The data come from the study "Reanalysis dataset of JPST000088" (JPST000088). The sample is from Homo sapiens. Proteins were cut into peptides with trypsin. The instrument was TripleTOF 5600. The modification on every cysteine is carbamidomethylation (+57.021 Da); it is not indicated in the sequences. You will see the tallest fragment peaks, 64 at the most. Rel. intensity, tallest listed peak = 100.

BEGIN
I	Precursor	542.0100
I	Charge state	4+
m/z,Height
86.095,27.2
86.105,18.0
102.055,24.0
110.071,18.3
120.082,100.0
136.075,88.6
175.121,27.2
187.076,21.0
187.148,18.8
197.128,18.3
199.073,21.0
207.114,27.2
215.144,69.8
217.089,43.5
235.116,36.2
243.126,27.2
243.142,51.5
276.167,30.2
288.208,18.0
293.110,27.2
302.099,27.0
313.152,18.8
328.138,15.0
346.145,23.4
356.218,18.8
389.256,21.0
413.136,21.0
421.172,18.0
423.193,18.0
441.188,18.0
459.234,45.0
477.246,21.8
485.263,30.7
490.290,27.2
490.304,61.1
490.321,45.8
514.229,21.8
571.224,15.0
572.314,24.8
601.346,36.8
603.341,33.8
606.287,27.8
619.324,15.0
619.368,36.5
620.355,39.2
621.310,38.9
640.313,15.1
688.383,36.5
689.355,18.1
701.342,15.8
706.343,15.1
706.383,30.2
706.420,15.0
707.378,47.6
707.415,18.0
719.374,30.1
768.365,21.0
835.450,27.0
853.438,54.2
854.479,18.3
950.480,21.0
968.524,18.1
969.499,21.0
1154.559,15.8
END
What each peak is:
y(1)+ +R	175.121
y(2)+ +T	276.167
y(3)+ +L	389.256
y(4)+ +T	490.304
y(6)+ +SE	706.383
y(7)+ +F	853.438
y(10)+ +GED	1154.559
b(3)+ +IEI	356.218
b(4)+ +E	485.263
b(6)+ +SF	719.374
y(5)-H2O+	601.346
y(6)-H2O+	688.383
y(6)-NH3+	689.355
y(7)-H2O+	835.450
y(8)-H2O+	950.480
b(6)-H2O+	701.342
a(2)+	215.144
internal GED	302.099
Imm-L/I	86.095
Imm-E	102.055
Imm-F	120.082
Imm-Y	136.075
Suggested sequence: IEIESFYEGEDFSETLTR (confidence 0.99)
Mods: none
Precursor mass error: +12.0 ppm
Intensity explained: 43%
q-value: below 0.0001
Source protein: Endoplasmic reticulum chaperone BiP (HSPA5, P11021)
Residues: 307-324
Protein's organism: Homo sapiens
Order not shown by the fragments: I1-I3, S5-F6, Y7-E8, G9-D11, S13-E14